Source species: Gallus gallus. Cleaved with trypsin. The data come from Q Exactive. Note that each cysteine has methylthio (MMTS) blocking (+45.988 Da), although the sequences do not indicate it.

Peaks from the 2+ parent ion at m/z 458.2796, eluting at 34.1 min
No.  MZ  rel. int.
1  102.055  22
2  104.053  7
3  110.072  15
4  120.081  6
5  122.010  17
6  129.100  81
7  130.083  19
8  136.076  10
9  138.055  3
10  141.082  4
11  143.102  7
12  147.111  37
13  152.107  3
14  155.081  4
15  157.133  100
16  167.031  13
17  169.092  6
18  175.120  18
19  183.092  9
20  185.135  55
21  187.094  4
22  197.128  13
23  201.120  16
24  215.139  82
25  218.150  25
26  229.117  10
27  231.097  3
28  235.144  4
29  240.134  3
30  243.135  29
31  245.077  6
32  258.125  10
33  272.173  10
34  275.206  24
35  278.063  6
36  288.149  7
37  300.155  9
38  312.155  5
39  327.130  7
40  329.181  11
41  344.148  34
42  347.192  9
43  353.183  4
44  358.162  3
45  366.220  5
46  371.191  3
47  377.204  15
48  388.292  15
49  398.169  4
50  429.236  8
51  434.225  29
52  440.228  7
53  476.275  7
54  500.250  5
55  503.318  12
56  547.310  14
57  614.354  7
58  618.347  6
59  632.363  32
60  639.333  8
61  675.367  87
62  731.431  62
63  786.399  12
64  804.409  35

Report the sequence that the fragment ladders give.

The precursor m/z of 458.2796 at charge 2+ translates to a neutral mass of 914.545 Da.

For the y series, read from the C-terminus and start from water plus a proton (19.018):
y1 147.111: +128.093 = K
y2 275.206: +128.095 = K
y3 388.292: +113.086 = L/I
y4 503.318: +115.026 = D
y5 632.363: +129.045 = E
y6 731.431: +99.068 = V
Intact peptide (MH+) less the final y ion: 184.12 = a gap, perhaps A + L/I

So far the sequence reads {184.12}VEDLKK, with masses in place of the unread parts. Each L may be isoleucine.

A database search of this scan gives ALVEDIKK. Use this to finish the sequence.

AL accounts for the 184.12 gap (calc. 184.121).
Total: 914.544 Da calculated, 914.545 Da from the precursor.

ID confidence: 0.99
Fragment ions: 102.055 [immonium E], 147.111 [y1], 157.133 [a2], 275.206 [y2], 344.148 [int(VED)], 358.162 [int(EDI)], 366.220 [y6²⁺], 388.292 [y3], 503.318 [y4], 614.354 [y5-H2O], 632.363 [y5], 731.431 [y6]